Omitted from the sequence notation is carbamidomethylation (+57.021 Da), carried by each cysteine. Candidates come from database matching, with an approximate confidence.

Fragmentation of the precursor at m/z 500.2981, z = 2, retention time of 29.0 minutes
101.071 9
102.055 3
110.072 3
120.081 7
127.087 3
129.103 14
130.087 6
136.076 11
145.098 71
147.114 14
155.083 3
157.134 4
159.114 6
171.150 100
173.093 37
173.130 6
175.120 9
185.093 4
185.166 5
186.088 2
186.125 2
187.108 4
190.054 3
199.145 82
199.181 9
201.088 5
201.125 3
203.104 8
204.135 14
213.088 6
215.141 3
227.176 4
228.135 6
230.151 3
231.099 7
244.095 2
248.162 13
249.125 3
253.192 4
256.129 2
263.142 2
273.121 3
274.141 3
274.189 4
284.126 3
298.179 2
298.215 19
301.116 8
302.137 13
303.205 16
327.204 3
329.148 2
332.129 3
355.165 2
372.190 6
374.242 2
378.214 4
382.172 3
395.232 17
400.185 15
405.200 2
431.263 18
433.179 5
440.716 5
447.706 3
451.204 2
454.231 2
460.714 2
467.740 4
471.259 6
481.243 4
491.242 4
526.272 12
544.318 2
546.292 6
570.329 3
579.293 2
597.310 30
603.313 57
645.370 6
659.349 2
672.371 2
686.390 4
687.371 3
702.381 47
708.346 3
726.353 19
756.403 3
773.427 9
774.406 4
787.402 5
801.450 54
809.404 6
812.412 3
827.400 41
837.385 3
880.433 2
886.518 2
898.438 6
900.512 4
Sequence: VVVVGN[Deamidated]GAVGK - confident
Mods: deamidation on N6 | Formula: C44H78N12O14 | Calculated mass: 998.5760 Da | Share of listed intensity explained: 46% | Cleavages seen: 10 of 10 | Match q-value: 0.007 | Observed mass: 998.582 Da
What each peak is: 147.114 y1, 204.135 y2, 303.205 y3, 374.242 y4, 431.263 y5, 546.292 y6, 603.313 y7, 702.381 y8, 801.450 y9, 900.512 y10, 199.145 b2, 298.215 b3, 129.103 y1-18, 130.087 y1-17, 186.125 y2-18, 187.108 y2-17, 171.150 a2, 228.135 int GAV, 244.095 int N[Deamidated]GA, 301.116 int GN[Deamidated]GA, 329.148 int VGN[Deamidated]G

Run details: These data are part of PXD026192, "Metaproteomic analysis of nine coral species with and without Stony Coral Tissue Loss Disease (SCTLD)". The protease here was trypsin. The data come from Orbitrap Fusion Lumos.